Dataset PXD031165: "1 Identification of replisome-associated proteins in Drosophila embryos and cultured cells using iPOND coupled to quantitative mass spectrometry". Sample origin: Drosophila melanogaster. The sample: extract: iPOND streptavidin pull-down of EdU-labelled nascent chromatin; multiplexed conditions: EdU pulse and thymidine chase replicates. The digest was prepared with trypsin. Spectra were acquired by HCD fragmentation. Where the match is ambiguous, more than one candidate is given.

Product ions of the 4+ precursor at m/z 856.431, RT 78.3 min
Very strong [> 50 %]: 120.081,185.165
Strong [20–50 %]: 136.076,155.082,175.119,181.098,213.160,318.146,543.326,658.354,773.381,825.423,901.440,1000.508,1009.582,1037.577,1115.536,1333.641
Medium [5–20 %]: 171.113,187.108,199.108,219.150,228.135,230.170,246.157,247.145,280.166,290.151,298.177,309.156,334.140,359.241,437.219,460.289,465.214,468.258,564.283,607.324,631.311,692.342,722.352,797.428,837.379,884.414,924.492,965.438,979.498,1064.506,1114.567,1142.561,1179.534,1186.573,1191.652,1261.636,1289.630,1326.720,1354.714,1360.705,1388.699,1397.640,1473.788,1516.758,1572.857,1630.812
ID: LVAGGSRPEGLPGYFVQPTVFADVQDDM[+15.9949]TIAR
Match probability: 0.99
Other possibilities: none close
Formula: C152H236N40O48S | Theoretical neutral mass: 3421.6976 Da | Share of listed intensity explained: 81% | Bonds covered: 16 of 31 | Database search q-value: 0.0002
Fragment assignments: {"imm(F)": 120.081, "a2": 185.165, "imm(Y)": 136.076, "b11": 1037.577, "a11": 1009.582, "internal PT-H2O": 181.098, "b2": 213.160, "y8-CH4SO": 901.440, "internal PGY": 318.146, "y5-CH4SO": 543.326, "y1": 175.119, "y10-CH4SO": 1115.536, "y6-CH4SO": 658.354, "y12-CH4SO": 1333.641, "internal PG": 155.082, "y9-CH4SO": 1000.508, "y7-CH4SO": 773.381, "internal PT": 199.108, "y11-CH4SO": 1186.573, "y8": 965.438, "b13": 1191.652, "internal PTV-H2O": 280.166, "b14": 1354.714, "y2": 246.157, "y7": 837.379, "internal FV-CO": 219.150, "internal PGYF": 465.214, "a14": 1326.720, "internal VA": 171.113, "y15-CH4SO": 1630.812, "b10": 924.492, "internal FAD": 334.140, "internal VQ": 228.135, "internal FV": 247.145, "internal PGYFVQ": 692.342, "internal PTV": 298.177, "y10": 1179.534, "y6": 722.352, "y9": 1064.506, "y5": 607.324, "y4": 460.289, "y3": 359.241, "internal PTVFAD": 631.311, "internal PGYFV": 564.283, "y12": 1397.640}